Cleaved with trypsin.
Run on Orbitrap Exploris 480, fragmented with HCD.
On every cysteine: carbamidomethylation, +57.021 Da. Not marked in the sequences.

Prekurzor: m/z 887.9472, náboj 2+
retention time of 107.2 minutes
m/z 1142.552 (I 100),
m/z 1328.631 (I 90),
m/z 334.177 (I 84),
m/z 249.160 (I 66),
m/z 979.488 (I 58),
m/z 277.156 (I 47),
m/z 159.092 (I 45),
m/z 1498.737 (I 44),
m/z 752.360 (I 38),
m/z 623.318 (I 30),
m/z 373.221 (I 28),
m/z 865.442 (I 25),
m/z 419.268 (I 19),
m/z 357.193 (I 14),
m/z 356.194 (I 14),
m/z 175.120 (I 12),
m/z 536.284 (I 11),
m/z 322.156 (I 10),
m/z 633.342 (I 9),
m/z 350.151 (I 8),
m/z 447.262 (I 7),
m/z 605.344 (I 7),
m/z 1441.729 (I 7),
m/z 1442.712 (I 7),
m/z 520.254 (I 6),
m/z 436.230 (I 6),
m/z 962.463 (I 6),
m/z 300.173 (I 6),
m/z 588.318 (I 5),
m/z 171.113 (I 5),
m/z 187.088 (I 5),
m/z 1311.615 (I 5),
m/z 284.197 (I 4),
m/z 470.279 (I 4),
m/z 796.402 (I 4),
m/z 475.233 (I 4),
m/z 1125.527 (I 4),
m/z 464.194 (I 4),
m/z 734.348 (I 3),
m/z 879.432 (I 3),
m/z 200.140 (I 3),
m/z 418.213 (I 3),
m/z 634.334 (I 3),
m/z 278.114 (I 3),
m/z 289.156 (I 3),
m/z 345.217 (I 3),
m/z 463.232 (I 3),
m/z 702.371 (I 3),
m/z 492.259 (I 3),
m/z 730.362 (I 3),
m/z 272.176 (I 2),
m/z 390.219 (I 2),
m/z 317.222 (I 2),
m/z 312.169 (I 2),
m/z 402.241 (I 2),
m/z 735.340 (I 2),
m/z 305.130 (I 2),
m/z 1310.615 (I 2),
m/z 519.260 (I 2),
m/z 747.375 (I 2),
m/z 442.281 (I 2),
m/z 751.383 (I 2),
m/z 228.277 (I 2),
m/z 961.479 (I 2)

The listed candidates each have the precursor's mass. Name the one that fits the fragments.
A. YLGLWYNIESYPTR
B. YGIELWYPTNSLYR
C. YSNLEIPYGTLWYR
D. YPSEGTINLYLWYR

A fits best. Matches (b and y ions) = 16 for A, 3 for B, 1 for C and 1 for D.

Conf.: secure, 99%
Ion assignments:
159.092 → imm(W)
171.113 → int LG
175.120 → y1
249.160 → a2
272.176 → int LW-CO
277.156 → b2
278.114 → int YN
284.197 → int LGL
300.173 → int LW
322.156 → int WY-CO
334.177 → b3
350.151 → int WY
356.194 → y3-NH3
357.193 → int GLW
373.221 → y3
419.268 → a4
447.262 → b4
464.194 → int WYN
470.279 → int LGLW
519.260 → y4-NH3
520.254 → int GLWY
536.284 → y4
605.344 → a5
623.318 → y5
633.342 → b5
734.348 → y6-H2O
735.340 → y6-NH3
752.360 → y6
796.402 → b6
865.442 → y7
879.432 → prec-NH3(2+)
961.479 → y8-H2O
962.463 → y8-NH3
979.488 → y8
1125.527 → y9-NH3
1142.552 → y9
1310.615 → y10-H2O
1311.615 → y10-NH3
1328.631 → y10
1441.729 → y11
1498.737 → y12